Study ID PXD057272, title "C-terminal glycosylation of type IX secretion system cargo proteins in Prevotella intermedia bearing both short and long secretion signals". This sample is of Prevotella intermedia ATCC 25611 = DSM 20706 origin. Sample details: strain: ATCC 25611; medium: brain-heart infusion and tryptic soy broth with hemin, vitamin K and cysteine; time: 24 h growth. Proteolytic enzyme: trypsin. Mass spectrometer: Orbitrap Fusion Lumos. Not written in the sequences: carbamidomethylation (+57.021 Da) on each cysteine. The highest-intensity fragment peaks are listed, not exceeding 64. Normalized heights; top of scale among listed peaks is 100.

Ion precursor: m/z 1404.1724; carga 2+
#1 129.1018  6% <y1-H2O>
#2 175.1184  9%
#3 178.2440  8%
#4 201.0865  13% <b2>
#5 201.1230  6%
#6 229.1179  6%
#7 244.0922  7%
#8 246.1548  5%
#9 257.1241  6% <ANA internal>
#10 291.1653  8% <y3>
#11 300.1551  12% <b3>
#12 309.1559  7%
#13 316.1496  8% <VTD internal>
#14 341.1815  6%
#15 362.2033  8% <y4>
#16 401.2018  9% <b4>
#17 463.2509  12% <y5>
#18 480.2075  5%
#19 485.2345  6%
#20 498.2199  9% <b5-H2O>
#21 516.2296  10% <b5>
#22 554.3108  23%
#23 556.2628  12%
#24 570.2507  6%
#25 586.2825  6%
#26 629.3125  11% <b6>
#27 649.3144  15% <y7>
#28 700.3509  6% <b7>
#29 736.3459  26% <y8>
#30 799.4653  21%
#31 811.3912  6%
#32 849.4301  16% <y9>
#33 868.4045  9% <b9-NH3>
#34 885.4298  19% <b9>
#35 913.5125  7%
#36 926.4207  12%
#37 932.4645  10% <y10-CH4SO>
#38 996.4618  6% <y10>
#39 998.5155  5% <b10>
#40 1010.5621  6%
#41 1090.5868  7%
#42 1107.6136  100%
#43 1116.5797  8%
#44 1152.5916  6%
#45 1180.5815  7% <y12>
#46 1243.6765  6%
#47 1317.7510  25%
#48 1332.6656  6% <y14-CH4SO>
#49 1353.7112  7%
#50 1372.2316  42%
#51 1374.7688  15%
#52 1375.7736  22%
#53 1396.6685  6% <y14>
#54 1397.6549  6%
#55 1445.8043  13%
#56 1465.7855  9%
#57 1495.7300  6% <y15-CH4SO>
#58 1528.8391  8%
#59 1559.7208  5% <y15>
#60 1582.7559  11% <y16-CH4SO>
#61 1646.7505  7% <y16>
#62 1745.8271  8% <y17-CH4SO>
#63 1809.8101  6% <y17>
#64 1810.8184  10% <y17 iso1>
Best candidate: AEVTDIANAIYSYTDALM[Oxidation]LSGETASGK
Assignment confidence: 99%
Modified residues: oxidation on M18
Chemical formula: C120H191N29O46S
Monoisotopic mass: 2806.3219 Da
Matched intensity: 41%
Cleavages seen: 19 of 26
Neutral mass: 2806.330 Da
Probably co-isolated: NEPTLEDLKAQILPSGVNDQLDLLM[Oxidation]AGPIPPNPTELIAR (3+), giving 175.1184 [y1], 244.0922 [b2], 246.1548 [y2], 799.4653 [y7], 913.5125 [y8], 1010.5621 [y9], 1107.6136 [y10], 1317.7510 [y12], 1374.7688 [y13], 1445.8043 [y14], 1465.7855 [b13]